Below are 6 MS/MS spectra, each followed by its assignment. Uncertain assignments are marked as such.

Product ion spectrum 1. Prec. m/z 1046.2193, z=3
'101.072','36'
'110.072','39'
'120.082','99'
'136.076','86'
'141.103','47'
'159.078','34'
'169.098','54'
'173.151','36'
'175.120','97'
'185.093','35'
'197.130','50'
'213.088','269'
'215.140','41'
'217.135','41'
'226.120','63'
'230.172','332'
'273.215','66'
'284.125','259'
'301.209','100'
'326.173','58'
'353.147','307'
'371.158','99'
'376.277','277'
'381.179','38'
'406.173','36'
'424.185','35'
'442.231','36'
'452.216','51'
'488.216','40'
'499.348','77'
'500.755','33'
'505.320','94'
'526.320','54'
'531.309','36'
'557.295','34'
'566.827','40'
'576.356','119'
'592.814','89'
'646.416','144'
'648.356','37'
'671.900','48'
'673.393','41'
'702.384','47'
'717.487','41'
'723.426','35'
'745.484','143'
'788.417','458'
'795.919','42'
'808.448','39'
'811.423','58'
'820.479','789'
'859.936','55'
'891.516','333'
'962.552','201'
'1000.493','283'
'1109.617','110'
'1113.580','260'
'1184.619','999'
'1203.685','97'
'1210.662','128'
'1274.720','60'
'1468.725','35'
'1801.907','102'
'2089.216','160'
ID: [TMT6plex]-APQFDPDLAPDASVSALTFAAPFAEK[TMT6plex] isolated at M+2 (prob. 0.99)
Peak labels: 101.072 = Q immonium, 120.082 = F immonium, 141.103 = AP-CO internal, 159.078 = AS internal, 169.098 = AP internal, 185.093 = DP-CO internal, 197.130 = LT-H2O internal, 213.088 = DP internal, 215.140 = LT internal, 226.120 = PQ internal, 230.172 = whole tag, 273.215 = a1, 284.125 = APD internal, 301.209 = b1, 326.173 = PDL internal, 371.158 = PDAS internal, 376.277 = y1, 488.216 = PQFD internal, 505.320 = y2, 526.320 = b3, 576.356 = y3, 673.393 = b4, 723.426 = y4, 788.417 = b5, 820.479 = y5, 891.516 = y6, 962.552 = y7, 1000.493 = b7, 1109.617 = y8, 1113.580 = b8, 1184.619 = b9, 1210.662 = y9

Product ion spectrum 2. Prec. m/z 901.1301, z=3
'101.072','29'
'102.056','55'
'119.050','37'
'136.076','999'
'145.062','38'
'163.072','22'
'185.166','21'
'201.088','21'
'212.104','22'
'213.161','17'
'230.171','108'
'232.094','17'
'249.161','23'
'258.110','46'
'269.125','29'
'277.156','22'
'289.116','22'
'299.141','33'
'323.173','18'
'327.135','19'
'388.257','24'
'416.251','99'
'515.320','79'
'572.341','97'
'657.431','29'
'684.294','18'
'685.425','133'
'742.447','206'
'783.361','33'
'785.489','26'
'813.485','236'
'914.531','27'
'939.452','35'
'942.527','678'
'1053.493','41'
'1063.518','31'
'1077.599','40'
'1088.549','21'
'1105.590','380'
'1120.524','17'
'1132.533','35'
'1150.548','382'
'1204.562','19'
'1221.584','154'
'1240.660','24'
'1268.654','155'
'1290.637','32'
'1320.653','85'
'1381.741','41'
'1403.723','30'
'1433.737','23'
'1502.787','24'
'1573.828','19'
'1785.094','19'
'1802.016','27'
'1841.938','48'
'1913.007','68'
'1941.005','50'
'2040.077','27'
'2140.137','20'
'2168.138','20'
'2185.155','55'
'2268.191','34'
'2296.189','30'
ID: no confident match

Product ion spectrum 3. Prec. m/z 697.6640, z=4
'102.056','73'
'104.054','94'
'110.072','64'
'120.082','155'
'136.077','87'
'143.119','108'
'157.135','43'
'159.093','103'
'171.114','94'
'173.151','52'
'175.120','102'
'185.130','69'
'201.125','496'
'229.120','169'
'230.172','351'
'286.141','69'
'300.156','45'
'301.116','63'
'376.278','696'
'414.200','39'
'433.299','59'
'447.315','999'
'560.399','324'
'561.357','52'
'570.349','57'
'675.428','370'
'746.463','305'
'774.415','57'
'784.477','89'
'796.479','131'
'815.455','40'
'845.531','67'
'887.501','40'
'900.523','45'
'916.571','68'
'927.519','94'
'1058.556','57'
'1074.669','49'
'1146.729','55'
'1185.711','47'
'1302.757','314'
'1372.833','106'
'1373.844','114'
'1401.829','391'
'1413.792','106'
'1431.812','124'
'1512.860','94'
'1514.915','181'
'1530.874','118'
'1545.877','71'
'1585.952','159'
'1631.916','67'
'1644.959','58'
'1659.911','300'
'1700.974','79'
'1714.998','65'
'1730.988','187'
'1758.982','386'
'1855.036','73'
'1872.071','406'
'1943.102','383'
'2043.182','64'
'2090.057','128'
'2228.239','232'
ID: DIEPDK[TMT6plex]FK[TMT6plex]NNVLAVADLAK[TMT6plex] (prob. 0.99)
Peak labels: 102.056 = E immonium, 120.082 = F immonium, 143.119 = AV-CO internal, 157.135 = LA-CO internal, 171.114 = AV internal, 185.130 = LA internal, 201.125 = a2, 229.120 = b2, 230.172 = whole tag, 286.141 = VAD internal, 300.156 = ADL internal, 376.278 = y1, 447.315 = y2, 560.399 = y3, 570.349 = PDK[TMT6plex] internal, 675.428 = y4, 746.463 = y5, 845.531 = y6, 916.571 = y7, 1074.669 = PDK[TMT6plex]FK[TMT6plex] internal, 1431.812 = b8, 1545.877 = b9, 1631.916 = a10, 1659.911 = b10, 1730.988 = a11, 1758.982 = b11, 1855.036 = b12-NH3, 1872.071 = b12, 1943.102 = b13, 2228.239 = b16

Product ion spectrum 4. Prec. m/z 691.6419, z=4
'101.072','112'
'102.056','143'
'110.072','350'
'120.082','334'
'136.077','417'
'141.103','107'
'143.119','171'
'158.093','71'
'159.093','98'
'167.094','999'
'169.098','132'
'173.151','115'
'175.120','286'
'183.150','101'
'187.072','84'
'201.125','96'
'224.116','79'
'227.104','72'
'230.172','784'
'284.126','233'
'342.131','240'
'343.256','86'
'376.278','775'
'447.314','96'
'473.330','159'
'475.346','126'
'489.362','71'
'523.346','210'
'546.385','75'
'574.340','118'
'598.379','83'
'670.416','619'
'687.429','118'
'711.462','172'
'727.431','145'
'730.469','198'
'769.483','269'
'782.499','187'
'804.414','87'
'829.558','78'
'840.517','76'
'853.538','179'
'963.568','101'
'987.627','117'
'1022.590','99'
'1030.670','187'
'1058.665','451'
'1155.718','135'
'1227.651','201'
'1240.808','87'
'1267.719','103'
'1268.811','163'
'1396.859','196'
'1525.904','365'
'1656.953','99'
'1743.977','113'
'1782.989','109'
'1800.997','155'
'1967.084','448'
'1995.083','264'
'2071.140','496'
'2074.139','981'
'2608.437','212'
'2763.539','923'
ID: [TMT6plex]-LK[TMT6plex]ETGAPIAGEMSGH[Carbamidomethyl]VFFK[TMT6plex] (prob. 0.90)
Peak labels: 102.056 = E immonium, 110.072 = H immonium, 120.082 = F immonium, 230.172 = whole tag, 343.256 = b1, 376.278 = y1, 523.346 = y2, 670.416 = y3, 769.483 = y4, 829.558 = b3, 963.568 = y5, 987.627 = b5, 1030.670 = a6, 1058.665 = b6, 1155.718 = b7, 1240.808 = a8, 1268.811 = b8, 1396.859 = b10, 1525.904 = b11, 1656.953 = b12, 1743.977 = b13, 1782.989 = b14-H2O, 1800.997 = b14, 1967.084 = a15, 1995.083 = b15

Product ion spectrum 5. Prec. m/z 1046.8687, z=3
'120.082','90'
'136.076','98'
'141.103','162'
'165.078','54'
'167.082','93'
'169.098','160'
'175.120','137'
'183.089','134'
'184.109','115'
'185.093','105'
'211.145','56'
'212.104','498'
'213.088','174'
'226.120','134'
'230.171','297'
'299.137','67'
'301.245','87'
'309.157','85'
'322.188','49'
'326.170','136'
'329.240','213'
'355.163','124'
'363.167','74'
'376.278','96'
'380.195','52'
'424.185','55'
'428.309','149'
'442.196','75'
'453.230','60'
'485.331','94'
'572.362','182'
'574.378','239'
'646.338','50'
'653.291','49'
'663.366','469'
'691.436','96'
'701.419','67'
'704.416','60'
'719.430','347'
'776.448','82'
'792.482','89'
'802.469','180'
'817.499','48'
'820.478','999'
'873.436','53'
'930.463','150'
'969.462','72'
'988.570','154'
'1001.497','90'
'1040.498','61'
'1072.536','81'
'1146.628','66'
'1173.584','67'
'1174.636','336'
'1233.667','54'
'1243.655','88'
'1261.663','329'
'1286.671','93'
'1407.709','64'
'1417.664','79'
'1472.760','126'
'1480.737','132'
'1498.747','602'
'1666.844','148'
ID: [TMT6plex]-VVGSFTPAGESPNPAPDLTAAGH[Carbamidomethyl]P[Oxidation]IMFR (prob. 0.55); alternatively [TMT6plex]-VVGSFTPAGESPNPAPDLTAAGH[Carbamidomethyl]PIM[Oxidation]FR (prob. 0.15); alternatively another sequence or form (prob. 0.30)
Peak labels for the first candidate: 120.082 = F immonium, 141.103 = PA-CO internal, 167.082 = SP-H2O internal, 169.098 = PA internal, 175.120 = y1, 184.109 = PN-CO internal, 185.093 = SP internal, 212.104 = PN internal, 213.088 = PD internal, 226.120 = PAG internal, 230.171 = whole tag, 299.137 = SPN internal, 301.245 = a1, 309.157 = PNP internal, 322.188 = y2, 326.170 = PDL internal, 329.240 = b1, 355.163 = PAGE internal, 380.195 = PNPA internal, 428.309 = b2, 442.196 = PAGES internal, 453.230 = y3, 485.331 = b3, 572.362 = b4, 691.436 = a5, 701.419 = b5-H2O, 719.430 = b5, 792.482 = a6, 802.469 = b6-H2O, 820.478 = b6, 873.436 = y6, 930.463 = y7, 988.570 = b8, 1001.497 = y8, 1072.536 = y9, 1173.584 = y10, 1174.636 = b10, 1233.667 = a11, 1243.655 = b11-H2O, 1261.663 = b11, 1286.671 = y11, 1472.760 = b13, 1480.737 = y13-H2O, 1498.747 = y13, 1666.844 = y15

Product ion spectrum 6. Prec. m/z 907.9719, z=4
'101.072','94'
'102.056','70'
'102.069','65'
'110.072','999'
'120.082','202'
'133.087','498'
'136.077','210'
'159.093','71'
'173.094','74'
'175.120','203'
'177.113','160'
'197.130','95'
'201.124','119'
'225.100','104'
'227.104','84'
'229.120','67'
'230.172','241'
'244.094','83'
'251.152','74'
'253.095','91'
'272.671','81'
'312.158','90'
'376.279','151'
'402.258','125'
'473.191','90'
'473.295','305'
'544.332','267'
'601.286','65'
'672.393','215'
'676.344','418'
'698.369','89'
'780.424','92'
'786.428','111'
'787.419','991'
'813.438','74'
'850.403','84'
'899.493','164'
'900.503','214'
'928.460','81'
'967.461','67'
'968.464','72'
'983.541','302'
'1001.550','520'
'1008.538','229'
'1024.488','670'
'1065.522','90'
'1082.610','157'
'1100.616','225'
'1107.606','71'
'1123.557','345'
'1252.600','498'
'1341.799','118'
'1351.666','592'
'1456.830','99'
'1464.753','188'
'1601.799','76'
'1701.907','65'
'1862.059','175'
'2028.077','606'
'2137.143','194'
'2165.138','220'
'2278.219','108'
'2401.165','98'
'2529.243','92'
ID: TAAAQDITVK[TMT6plex]LDDELVDHLVEVGYQPEFGAR (prob. 0.90)
Peak labels: 101.072 = Q immonium, 102.056 = E immonium, 110.072 = H immonium, 120.082 = F immonium, 136.077 = Y immonium, 173.094 = b2, 175.120 = y1, 201.124 = TV internal, 225.100 = DH-CO internal, 227.104 = PE internal, 229.120 = DI internal, 230.172 = whole tag, 244.094 = QD internal, 251.152 = HL internal, 253.095 = DH internal, 473.191 = LDDE internal, 676.344 = y6, 786.428 = b13^2, 850.403 = y15-NH3^2, 967.461 = y8, 968.464 = y8 isotope, 1024.488 = y9, 1123.557 = y10, 1252.600 = y11, 1341.799 = b11, 1351.666 = y12, 1456.830 = b12, 1464.753 = y13, 1601.799 = y14, 2028.077 = b17, 2137.143 = a18, 2165.138 = b18, 2278.219 = b19, 2401.165 = y21

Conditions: The sample analysed here came from Cupriavidus necator H16. enzyme=trypsin. Instrument of acquisition: Q Exactive. Fragments with a clear isotope pattern were recalculated as singly charged ions.